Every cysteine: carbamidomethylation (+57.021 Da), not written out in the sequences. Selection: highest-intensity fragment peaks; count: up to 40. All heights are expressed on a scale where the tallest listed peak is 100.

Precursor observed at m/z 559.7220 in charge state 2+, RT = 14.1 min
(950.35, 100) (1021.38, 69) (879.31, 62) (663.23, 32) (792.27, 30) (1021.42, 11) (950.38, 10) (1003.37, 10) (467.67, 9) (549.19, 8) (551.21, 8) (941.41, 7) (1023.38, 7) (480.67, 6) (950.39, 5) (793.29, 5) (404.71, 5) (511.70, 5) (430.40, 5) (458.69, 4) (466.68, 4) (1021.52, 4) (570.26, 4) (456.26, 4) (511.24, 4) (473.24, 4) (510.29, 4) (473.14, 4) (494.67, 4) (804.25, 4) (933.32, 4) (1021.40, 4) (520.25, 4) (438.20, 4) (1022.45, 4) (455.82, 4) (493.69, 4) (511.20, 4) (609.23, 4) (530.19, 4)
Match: PAASENY(ph)MR (99%)
Chemical formula: C43H68N13O18PS
Theoretical neutral mass: 1117.4264 Da
Matched intensity: 71%
Bonds covered: 6 of 8
Interpreted peaks:
* 438.20 = b5-H2O
* 466.68 = y7-H2O^2+
* 511.20 = y8^2+
* 549.19 = y3
* 551.21 = precursor-NH3^2+
* 570.26 = b6
* 663.23 = y4
* 792.27 = y5
* 879.31 = y6
* 933.32 = y7-NH3
* 950.35 = y7
* 1003.37 = y8-H2O
* 1021.38 = y8

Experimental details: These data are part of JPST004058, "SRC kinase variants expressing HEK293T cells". The specimen is from Homo sapiens. Recorded for this sample: strain: HEK293T; material: cell lysate; extract: TiO2 phosphopeptide enrichment. The proteins were cleaved with trypsin.